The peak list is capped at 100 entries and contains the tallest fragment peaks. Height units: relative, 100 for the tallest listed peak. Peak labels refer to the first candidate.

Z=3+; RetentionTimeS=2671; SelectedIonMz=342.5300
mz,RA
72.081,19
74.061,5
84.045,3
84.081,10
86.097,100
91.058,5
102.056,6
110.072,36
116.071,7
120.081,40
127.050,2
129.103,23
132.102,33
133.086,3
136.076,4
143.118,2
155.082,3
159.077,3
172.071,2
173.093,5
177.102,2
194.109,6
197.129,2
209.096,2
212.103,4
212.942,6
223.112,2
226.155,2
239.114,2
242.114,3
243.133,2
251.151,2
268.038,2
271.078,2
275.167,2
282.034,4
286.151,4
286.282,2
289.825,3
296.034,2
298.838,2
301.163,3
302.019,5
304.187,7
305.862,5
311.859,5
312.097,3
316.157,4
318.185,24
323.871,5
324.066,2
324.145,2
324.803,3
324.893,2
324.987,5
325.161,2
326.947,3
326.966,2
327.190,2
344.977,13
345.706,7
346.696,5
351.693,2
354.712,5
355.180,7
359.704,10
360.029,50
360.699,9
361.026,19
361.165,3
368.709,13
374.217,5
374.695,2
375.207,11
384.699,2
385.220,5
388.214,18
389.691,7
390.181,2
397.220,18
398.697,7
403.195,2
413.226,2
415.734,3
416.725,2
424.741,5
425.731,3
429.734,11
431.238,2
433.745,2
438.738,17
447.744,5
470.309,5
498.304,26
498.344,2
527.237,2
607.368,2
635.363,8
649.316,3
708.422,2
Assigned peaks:
m/z 86.097: immonium L/I
m/z 110.072: immonium H
m/z 132.102: y1
m/z 498.304: b4
m/z 318.185: b5(2+)
m/z 72.081: immonium V
m/z 388.214: b7-H2O(2+)
m/z 397.220: b7(2+)
m/z 438.738: b8-H2O(2+)
m/z 368.709: b6(2+)
m/z 359.704: b6-H2O(2+)
m/z 635.363: b5
m/z 102.056: immonium E
m/z 385.220: b3
m/z 447.744: b8(2+)
m/z 470.309: a4
m/z 74.061: immonium T
m/z 286.151: b2
m/z 84.045: immonium E-H2O
m/z 159.077: int. TG
m/z 239.114: int. HT
m/z 251.151: int. IH
m/z 607.368: a5
Match: REVIHTGTL
Estimated confidence: almost certain, 99%
Formula: C44H76N14O14 | Theoretical neutral mass: 1024.5665 Da | Explained intensity: 47% | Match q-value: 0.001 | Precursor neutral mass: 1024.568 Da | Residues whose order the peaks leave open: R1-E2

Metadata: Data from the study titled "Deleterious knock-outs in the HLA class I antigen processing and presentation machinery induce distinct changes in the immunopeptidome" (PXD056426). Sample species: Homo sapiens. Recorded for this sample: strain: HAP1; material: cultured cells; extract: HLA class I immunopeptides (W6/32 immunoprecipitation). The peptides went into the measurement without being digested by a protease. MS2 spectra: HCD, acquired on Q Exactive HF.